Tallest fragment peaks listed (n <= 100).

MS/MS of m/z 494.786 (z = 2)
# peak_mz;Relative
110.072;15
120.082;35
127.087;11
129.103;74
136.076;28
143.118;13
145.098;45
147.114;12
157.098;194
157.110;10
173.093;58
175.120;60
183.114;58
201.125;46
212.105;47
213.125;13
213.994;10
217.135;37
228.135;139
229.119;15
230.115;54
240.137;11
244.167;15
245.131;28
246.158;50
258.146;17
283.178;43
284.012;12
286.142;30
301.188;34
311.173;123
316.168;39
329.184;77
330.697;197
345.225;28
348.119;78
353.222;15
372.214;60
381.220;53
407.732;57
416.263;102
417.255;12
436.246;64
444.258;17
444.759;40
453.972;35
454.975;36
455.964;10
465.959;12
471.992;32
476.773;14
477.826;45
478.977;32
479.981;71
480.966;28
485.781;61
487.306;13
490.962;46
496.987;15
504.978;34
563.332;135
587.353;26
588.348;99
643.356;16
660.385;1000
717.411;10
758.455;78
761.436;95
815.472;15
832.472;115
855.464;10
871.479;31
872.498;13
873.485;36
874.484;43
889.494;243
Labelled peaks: 175.120 y1; 246.158 y2; 345.225 y3; 416.263 y4; 563.332 y5; 660.385 y6; 330.697 y6 2+; 761.436 y7; 381.220 y7 2+; 832.472 y8; 889.494 y9; 157.098 b2; 228.135 b3; 329.184 b4; 157.110 y1-H2O; 643.356 y6-NH3; 372.214 y7-H2O 2+; 407.732 y8-H2O 2+; 871.479 y9-H2O; 436.246 y9-H2O 2+; 311.173 b4-H2O; 129.103 a2; 301.188 a4; 485.781 precursor-H2O 2+; 145.098 AT-CO internal; 173.093 AT internal; 212.105 GAT-H2O internal; 217.135 PF-CO internal; 230.115 GAT internal; 245.131 PF internal; 316.168 PFA internal; 120.082 imm. F
Call: VGATPFAVAR
Probability: 0.99
Modifications: none
Chemical formula: C45H73N13O12
Monoisotopic mass: 987.5502 Da
Matched intensity: 73%
Bond coverage: 9 of 9
Protein match: Interferon-stimulated gene 20 kDa protein (ISG20, Q96AZ6)
Residues: 65-74
Taxon: Homo sapiens
Observed mass: 987.557 Da
Residues whose order the peaks leave open: none

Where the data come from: Species of origin: Homo sapiens. These are HCD spectra.